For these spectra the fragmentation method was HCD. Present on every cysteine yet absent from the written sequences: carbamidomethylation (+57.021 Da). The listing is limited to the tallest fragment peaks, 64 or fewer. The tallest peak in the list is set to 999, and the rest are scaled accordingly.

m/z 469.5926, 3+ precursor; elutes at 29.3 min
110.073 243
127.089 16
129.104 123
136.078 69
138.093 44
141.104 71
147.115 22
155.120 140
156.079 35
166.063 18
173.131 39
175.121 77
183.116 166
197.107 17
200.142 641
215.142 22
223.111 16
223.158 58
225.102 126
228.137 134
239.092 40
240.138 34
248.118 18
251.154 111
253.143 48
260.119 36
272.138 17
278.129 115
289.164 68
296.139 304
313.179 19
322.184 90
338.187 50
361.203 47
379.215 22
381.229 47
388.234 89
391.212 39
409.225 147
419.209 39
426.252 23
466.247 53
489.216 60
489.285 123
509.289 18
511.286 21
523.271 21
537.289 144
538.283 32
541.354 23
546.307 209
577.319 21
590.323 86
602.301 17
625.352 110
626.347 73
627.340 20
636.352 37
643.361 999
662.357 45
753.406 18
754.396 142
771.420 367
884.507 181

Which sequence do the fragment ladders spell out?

The precursor m/z of 469.5926 at charge 3+ translates to a neutral mass of 1405.756 Da.

y ladder, read from the C-terminal end, beginning with water plus a proton (19.018):
y1 175.121: +156.103 = R
y2 289.164: +114.043 = N
y3 388.234: +99.070 = V
y4 489.285: +101.051 = T
y5 546.307: +57.022 = G
y6 643.361: +97.054 = P
y7 771.420: +128.059 = Q
y8 884.507: +113.087 = L/I
Difference between MH+ and the last y ion: 522.26 = unidentified residues

With a proton (1.007) as the starting point, the b ladder from the N-terminus reads:
b2 228.137: +227.130 = perhaps A + R, or L/I + N, or Q + V (order unknown)
b(n) 523.271: +295.134 = unidentified residues
b(n) 636.352: +113.081 = L/I

That gives (227.130 Da)(295.134 Da)LQPGTVNR; these steps do not settle the rest. Read L as L or I.

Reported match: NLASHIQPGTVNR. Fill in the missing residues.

The gap of 227.130 is NL, calculated 227.127.
The gap of 295.134 is ASH, calculated 295.128.
Its calculated mass is 1405.743 Da, and the precursor gives 1405.756.

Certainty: 99%
Ions assigned: 110.073 (imm(H)), 175.121 (y1), 197.107 (internal SH-CO), 200.142 (a2), 223.158 (internal HI-CO), 225.102 (internal SH), 228.137 (b2), 251.154 (internal HI), 272.138 (y2-NH3), 278.129 (internal ASH-H2O), 289.164 (y2), 296.139 (internal ASH), 313.179 (y6-H2O^2), 322.184 (y6^2), 338.187 (internal SHI), 379.215 (internal HIQ), 388.234 (y3), 409.225 (internal LASH), 466.247 (internal SHIQ), 489.285 (y4), 511.286 (y9^2), 523.271 (b5), 546.307 (y5), 590.323 (y11^2), 625.352 (y6-H2O), 636.352 (b6), 643.361 (y6), 753.406 (y7-H2O), 754.396 (y7-NH3), 771.420 (y7), 884.507 (y8)